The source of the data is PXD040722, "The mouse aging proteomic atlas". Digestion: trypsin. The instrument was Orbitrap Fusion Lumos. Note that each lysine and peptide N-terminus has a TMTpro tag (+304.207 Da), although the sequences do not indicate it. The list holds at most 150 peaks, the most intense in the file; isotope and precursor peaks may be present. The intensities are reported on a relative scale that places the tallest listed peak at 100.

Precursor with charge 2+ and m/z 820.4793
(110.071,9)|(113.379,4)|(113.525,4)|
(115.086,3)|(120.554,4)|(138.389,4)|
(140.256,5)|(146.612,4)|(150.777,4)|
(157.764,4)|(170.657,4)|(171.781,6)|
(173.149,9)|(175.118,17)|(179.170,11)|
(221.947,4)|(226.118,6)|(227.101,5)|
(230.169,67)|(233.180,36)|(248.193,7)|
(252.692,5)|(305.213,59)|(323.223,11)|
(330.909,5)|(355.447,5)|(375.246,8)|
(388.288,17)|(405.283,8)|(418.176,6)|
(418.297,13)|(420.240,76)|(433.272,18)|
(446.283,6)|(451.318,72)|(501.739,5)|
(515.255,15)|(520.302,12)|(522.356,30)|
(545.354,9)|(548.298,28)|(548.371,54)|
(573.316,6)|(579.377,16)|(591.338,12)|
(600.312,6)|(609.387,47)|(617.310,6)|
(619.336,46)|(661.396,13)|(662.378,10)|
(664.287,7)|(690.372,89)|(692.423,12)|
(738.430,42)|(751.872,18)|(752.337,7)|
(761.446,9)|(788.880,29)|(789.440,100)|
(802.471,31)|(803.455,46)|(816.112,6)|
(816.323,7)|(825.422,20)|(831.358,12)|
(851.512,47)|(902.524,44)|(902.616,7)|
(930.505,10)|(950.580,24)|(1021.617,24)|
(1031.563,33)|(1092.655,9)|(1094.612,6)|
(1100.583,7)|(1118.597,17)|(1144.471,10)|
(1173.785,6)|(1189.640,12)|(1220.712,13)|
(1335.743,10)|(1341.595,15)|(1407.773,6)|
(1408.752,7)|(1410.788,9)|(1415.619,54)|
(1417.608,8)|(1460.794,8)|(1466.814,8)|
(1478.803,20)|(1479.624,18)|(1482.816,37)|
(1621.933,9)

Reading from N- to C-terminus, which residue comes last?
It is lysine (K).

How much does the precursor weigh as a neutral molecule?
A neutral mass of 1638.944 Da follows from (m/z − 1.00728) × 2.

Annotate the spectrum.
- 451.32: y1 +K
- 522.36: y2 +A
- 609.39: y3 +S
- 738.43: y4 +E
- 851.51: y5 +I
- 950.58: y6 +V
- 1021.62: y7 +A
- 1092.66: y8 +A
- 1220.71: y9 +Q
- 420.24: b1 +D
- 548.30: b2 +Q
- 619.34: b3 +A
- 690.37: b4 +A
- 789.44: b5 +V
- 902.52: b6 +I
- 1031.56: b7 +E
- 1118.60: b8 +S
- 1189.64: b9 +A
- 1100.58: b8-H2O
- 520.30: a2
- 591.34: a3
- 662.38: a4
- 761.45: a5
- 305.21: intact tag

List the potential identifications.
{"DQAAVIESAK": "firm"}

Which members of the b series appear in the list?
b1, b2, b3, b4, b5, b6, b7, b8 and b9.

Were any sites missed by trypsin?
None.

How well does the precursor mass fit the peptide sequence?
Error in ppm: +0.2 (calculated m/z 820.4792).